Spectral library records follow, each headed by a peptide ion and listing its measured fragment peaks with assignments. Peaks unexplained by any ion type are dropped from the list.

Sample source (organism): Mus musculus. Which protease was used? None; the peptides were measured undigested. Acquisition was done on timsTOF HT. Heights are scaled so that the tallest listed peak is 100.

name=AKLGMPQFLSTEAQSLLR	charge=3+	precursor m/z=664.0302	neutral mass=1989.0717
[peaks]
295.21	8.5 [b3-H2O],
373.19	9.4 [internal-PQF],
401.29	8.6 [y3],
430.25	8.5 [internal-KLGM],
437.24	19.0 [b8^2],
485.26	13.5 [b9-NH3^2],
488.32	63.2 [y4],
501.28	29.5 [b5],
616.38	92.4 [y5],
652.34	10.2 [b12^2],
658.36	10.7 [parent-NH3^3],
670.39	22.2 [y6-NH3],
687.42	95.5 [y6],
726.40	62.6 [b7],
745.40	8.6 [y13^2],
816.46	100.0 [y7],
873.46	38.4 [b8],
917.51	41.9 [y8],
986.54	26.5 [b9],
1004.54	73.8 [y9],
1073.60	9.7 [b10],
1117.62	12.6 [y10]
Chance of being right: 99%